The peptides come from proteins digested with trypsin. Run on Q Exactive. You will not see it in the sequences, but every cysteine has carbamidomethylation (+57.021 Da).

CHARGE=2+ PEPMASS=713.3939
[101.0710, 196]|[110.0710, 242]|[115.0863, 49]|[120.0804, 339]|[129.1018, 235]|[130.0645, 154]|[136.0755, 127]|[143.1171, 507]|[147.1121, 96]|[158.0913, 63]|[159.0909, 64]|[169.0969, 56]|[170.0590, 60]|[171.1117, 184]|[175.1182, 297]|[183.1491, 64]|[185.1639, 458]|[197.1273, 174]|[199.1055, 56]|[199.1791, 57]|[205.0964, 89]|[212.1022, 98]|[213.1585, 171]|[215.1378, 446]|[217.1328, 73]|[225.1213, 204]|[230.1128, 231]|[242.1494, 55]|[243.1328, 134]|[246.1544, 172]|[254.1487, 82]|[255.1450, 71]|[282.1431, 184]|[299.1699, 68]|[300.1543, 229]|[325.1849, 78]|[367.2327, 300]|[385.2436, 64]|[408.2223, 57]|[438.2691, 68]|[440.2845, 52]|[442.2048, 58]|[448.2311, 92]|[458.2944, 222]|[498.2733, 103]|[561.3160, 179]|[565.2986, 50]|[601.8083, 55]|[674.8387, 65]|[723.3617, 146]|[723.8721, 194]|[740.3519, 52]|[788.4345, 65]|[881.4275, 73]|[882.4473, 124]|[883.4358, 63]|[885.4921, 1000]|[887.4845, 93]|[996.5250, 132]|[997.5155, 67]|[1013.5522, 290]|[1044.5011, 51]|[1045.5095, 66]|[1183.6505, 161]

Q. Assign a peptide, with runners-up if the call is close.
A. EIGIQPNILLCR
Probability: 0.99

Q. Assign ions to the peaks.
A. 175.1182 -> y1 +R, 448.2311 -> y3 +LC, 561.3160 -> y4 +L, 788.4345 -> y6 +NI, 885.4921 -> y7 +P, 1013.5522 -> y8 +Q, 1183.6505 -> y10 +GI, 243.1328 -> b2 +EI, 300.1543 -> b3 +G, 158.0913 -> y1-NH3, 996.5250 -> y8-NH3, 225.1213 -> b2-H2O, 282.1431 -> b3-H2O, 215.1378 -> a2, 299.1699 -> internal-GIQ, 325.1849 -> internal-PNI, 438.2691 -> internal-PNIL, 101.0710 -> Imm-Q

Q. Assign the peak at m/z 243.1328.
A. That's b2 at m/z 243.1328, in other words the first 2 residues (EI), charge 1+.